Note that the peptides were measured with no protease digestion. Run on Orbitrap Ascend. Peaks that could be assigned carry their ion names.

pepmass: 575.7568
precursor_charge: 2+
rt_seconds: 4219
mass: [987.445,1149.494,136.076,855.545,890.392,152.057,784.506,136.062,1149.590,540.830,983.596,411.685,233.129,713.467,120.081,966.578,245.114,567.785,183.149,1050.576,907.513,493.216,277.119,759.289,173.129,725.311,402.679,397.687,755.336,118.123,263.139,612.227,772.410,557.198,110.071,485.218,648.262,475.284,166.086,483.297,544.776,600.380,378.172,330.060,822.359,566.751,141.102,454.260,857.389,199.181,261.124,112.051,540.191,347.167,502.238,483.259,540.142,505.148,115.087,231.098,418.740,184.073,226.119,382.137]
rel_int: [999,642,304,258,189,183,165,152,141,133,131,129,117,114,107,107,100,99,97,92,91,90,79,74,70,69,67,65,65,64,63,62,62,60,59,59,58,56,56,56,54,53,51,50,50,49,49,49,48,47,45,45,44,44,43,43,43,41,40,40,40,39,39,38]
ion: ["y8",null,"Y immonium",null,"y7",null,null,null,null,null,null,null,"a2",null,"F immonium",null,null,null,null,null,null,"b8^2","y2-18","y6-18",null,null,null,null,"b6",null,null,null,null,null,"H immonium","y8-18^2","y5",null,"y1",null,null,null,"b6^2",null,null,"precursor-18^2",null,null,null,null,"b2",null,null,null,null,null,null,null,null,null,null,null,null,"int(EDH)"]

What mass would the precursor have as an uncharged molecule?
1149.499 Da, found by subtracting 1.00728 from the m/z and multiplying the difference by 2.

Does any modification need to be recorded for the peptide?
No reportable modification.

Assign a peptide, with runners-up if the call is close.
1. YPLEDHTEF (confidence 0.99)
Probable co-eluting peptide: APQAALRAQIL (2+, m/z 576.35): y5 600.38, y6 713.47, y7 784.51, y8 855.55, b9 907.51, y9 983.60